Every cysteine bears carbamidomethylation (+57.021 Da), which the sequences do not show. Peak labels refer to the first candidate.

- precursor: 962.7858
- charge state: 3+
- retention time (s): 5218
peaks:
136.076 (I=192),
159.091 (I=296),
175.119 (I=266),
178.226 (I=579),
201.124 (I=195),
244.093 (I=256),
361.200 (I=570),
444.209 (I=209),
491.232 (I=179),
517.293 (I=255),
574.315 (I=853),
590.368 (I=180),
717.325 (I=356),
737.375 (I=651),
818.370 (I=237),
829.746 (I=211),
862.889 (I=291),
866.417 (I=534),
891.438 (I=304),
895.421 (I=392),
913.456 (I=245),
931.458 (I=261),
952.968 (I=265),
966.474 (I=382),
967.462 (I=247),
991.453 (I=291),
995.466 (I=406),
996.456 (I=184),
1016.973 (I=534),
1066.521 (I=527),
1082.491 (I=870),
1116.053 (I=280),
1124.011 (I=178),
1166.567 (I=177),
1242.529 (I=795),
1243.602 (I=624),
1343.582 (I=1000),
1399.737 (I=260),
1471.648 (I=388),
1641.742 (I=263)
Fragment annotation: 136.076 = Imm-Y | 159.091 = Imm-W | 175.119 = y1 | 201.124 = internal VT | 244.093 = b3 | 361.200 = y2 | 444.209 = b5 | 517.293 = y4 | 574.315 = y5 | 717.325 = b7 | 737.375 = y6 | 818.370 = b8 | 866.417 = y7 | 913.456 = b9-H2O | 931.458 = b9 | 995.466 = y8 | 1082.491 = y9 | 1242.529 = y10 | 1343.582 = y11 | 1471.648 = y12 | 1641.742 = y14
Suggested sequence: GGEVTCLTLNSLGLQTCSEEYGGVWR
Match confidence: 0.99
PTMs: only the fixed ones
Mass error: +1.1 ppm
Bond coverage: 17 of 25
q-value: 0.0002
Measured neutral mass: 2885.336 Da
Residues whose order the peaks leave open: G1-E3, V4-T5, C6-L7, N10-L12, G13-L14, G23-V24

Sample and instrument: The enzyme used for digestion was trypsin. The instrument in this experiment was Orbitrap Fusion Lumos; ions were fragmented by HCD.